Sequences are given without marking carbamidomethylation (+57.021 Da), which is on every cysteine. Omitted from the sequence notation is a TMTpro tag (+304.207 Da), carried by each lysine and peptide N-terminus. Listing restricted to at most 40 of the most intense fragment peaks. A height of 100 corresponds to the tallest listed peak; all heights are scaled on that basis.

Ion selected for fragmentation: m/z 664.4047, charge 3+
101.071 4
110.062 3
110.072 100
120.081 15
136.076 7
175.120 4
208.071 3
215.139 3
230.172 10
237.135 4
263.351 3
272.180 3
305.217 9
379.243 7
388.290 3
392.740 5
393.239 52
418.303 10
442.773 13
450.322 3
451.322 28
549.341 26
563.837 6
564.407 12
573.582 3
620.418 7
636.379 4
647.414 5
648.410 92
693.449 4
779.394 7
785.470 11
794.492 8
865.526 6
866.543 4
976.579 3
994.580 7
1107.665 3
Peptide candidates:
  LMVHVIEATELK | 0.99
Molecular formula: C78[13C]14H157N17[15N]4O24S
Theoretical neutral mass: 1990.1782 Da
Error: +7.1 ppm
Intensity explained: 79%
Bonds covered: 11 of 11
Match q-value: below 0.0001
Peaks accounted for:
immonium H: 110.072
int VH: 237.135
tag ion: 305.217
b4++: 393.239
b1: 418.303
b5++: 442.773
y1: 451.322
b2: 549.341
b7++: 563.837
y2: 564.407
a3: 620.418
b3: 648.410
y3: 693.449
b4: 785.470
y4: 794.492
y6: 994.580
y7: 1107.665

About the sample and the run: The sample under study is from Mus musculus. Sample conditions: material: medial prefrontal cortex. Digestion: trypsin. Recorded on Orbitrap Fusion Lumos.